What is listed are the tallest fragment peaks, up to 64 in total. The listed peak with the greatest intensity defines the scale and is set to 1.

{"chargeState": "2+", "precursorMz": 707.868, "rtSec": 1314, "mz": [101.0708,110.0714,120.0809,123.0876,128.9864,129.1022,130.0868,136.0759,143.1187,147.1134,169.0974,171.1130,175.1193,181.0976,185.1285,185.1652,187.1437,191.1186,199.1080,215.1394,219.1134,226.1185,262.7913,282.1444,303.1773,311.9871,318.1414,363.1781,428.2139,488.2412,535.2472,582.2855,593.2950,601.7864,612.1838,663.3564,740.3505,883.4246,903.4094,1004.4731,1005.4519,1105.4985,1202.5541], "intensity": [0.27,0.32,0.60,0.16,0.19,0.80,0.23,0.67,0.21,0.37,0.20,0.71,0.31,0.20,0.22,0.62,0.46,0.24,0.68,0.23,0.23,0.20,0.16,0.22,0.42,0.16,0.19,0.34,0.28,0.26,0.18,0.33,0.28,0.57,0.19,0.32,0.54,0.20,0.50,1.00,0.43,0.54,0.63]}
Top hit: LVPTTYSAANSYK
Chance of being right: 99%
Alternative assignments: none
Calculated monoisotopic mass: 1413.7140 Da
Matched intensity: 43%
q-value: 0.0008
Source protein: ComEC family competence protein (ANACAC_00558, B0MAI3)
Protein's organism: Anaerostipes caccae
Neutral mass: 1413.721 Da
Residues whose order the peaks leave open: L1-V2, S7-A8, A9-Y12
Assigned peaks: 1004.4731 [y9], 129.1022 [y1-H2O], 136.0759 [imm. Y], 1202.5541 [y11], 185.1652 [a2], 601.7864 [y11++], 740.3505 [y7], 1105.4985 [y10], 903.4094 [y8], 147.1134 [y1], 582.2855 [y5], 130.0868 [y1-NH3]

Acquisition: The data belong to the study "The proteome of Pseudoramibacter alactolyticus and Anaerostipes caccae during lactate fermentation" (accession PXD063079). Species in the dataset: Anaerostipes caccae and Pseudoramibacter alactolyticus. Recorded for this sample: material: cells; time: mid-exponential phase. Digestion protease: trypsin. Instrument: Q Exactive (fragmentation by HCD).